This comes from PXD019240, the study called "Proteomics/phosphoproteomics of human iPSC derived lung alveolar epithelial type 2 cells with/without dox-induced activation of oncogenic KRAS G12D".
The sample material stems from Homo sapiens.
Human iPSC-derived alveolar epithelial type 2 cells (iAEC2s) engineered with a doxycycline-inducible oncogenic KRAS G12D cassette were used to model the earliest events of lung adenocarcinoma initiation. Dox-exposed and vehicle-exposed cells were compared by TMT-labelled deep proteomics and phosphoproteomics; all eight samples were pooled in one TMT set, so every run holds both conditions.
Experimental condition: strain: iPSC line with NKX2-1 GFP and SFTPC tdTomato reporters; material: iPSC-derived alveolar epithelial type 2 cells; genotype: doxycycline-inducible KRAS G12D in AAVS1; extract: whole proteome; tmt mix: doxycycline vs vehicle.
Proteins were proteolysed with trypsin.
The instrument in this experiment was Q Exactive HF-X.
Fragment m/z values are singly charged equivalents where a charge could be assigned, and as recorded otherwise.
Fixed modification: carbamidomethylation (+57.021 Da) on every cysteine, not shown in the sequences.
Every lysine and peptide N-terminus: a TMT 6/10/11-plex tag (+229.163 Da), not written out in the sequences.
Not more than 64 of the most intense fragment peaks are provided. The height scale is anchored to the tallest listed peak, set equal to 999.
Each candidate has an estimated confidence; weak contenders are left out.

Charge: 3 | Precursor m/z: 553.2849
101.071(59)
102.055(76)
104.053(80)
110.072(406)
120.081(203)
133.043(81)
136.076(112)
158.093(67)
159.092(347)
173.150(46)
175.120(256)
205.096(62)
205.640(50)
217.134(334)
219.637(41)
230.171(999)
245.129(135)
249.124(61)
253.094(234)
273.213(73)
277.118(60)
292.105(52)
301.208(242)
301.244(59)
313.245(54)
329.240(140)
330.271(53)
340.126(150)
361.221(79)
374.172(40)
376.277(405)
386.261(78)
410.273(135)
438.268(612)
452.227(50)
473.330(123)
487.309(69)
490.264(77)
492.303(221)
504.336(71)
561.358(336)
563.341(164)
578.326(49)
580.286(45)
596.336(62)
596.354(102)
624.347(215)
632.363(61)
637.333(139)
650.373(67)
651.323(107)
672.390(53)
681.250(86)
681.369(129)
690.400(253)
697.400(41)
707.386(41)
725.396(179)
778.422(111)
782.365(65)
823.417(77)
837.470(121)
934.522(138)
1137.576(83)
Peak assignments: 175.12 y1 +R | 361.22 y3 +SV | 490.26 y4 +E | 637.33 y5 +F | 329.24 b1 +V | 492.30 b2 +Y | 563.34 b3 +A | 650.37 b4 +S | 158.09 y1-NH3 | 632.36 b4-H2O | 301.24 a1 | 101.07 imm Q | 102.06 imm E | 120.08 imm F | 136.08 imm Y | 230.17 tag ion
Hits:
  VYASNQEFESVR (near certain)
Modifications: only the fixed ones
Elemental formula: C70[13C]4H113N18[15N]O24
Monoisotopic mass: 1656.8310 Da
Precursor mass error: +1.1 ppm
Bonds covered: 8 of 11
Organism: Homo sapiens
Neutral mass: 1656.833 Da
Order not shown by the fragments: N5-E7, S10-V11